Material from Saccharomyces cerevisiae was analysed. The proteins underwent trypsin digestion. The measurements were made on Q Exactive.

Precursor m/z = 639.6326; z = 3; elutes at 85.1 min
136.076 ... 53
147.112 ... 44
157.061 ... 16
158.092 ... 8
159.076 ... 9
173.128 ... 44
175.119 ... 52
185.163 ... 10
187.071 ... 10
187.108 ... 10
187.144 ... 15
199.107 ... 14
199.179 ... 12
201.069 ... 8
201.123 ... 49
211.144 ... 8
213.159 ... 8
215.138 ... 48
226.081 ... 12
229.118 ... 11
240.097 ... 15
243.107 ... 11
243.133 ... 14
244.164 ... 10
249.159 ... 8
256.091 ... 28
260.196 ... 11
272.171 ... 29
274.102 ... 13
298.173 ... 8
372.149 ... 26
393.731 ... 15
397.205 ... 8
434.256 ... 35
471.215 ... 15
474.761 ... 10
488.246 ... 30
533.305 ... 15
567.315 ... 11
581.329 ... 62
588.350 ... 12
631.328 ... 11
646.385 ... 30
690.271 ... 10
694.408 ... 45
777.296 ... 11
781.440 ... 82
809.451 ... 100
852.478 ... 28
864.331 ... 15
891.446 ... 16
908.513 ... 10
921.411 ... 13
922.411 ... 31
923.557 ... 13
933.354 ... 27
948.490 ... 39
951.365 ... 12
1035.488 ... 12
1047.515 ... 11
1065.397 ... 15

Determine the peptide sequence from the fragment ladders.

For precursor m/z 639.6326 and charge 3+: neutral mass 1915.876 Da.

y series, reading in from the C-terminus, initial value water plus a proton (19.018):
y1 147.112: +128.094 = K
y2 260.196: +113.084 = L/I
y4 434.256: +174.060 = possibly S + S
y5 581.329: +147.073 = F
y6 694.408: +113.079 = L/I
y7 781.440: +87.032 = S
y8 852.478: +71.038 = A
Gap from the last y ion to MH+: 1064.41 = a gap, left open

b-ion ladder, read starting at the N-terminus, from a single proton (1.007):
b(n) 690.271: +689.264 = a gap, left open
b(n) 777.296: +87.025 = S
b(n) 864.331: +87.035 = S
b(n) 951.365: +87.034 = S
b(n) 1065.397: +114.032 = N

What the steps support is <gap 689.264>SSSNASLF<gap 174.060>LK; they leave the rest open. I and L are not distinguished.

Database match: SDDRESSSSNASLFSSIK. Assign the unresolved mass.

SDDRES accounts for the 689.264 gap (calc. 689.262).
SS accounts for the 174.060 gap (calc. 174.064).
Calculated mass 1915.876 Da; observed 1915.876 Da.

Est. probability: 99%
Fragment annotation: [(147.112, "y1"), (260.196, "y2"), (434.256, "y4"), (474.761, "y9-H2O^2"), (581.329, "y5"), (690.271, "b6"), (694.408, "y6"), (777.296, "b7"), (781.440, "y7"), (852.478, "y8"), (864.331, "b8"), (933.354, "b9-H2O"), (951.365, "b9"), (1065.397, "b10")]